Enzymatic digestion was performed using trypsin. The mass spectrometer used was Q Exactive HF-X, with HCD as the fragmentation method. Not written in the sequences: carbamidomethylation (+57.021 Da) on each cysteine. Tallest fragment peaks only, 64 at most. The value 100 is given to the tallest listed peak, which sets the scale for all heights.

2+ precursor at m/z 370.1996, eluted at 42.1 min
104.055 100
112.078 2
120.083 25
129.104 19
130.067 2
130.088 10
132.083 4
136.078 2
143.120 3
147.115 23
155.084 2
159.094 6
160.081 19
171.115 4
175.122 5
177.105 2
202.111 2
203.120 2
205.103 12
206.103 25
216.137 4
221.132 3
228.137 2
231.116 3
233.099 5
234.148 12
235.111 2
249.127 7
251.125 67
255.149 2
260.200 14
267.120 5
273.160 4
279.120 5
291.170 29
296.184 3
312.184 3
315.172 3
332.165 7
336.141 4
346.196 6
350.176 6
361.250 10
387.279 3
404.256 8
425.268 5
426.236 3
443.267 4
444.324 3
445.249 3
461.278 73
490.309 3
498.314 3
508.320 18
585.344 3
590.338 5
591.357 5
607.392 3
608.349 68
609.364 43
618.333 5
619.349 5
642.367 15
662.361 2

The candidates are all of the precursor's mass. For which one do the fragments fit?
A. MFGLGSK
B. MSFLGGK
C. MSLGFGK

A. The number of matched b and y ions is 8 for A, 2 for B and 3 for C.

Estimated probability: 99%
Peak annotations: 104.055 (immonium M) | 461.278 (y5) | 608.349 (y6) | 251.125 (a2) | 291.170 (y3) | 120.083 (immonium F) | 147.115 (y1) | 129.104 (y1-H2O) | 234.148 (y2) | 130.088 (y1-NH3) | 404.256 (y4) | 279.120 (b2) | 590.338 (y6-H2O) | 171.115 (internal GL) | 273.160 (y3-H2O) | 216.137 (y2-H2O) | 443.267 (y5-H2O) | 336.141 (b3) | 315.172 (internal GLGS) | 143.120 (internal GL-CO) | 228.137 (internal GLG)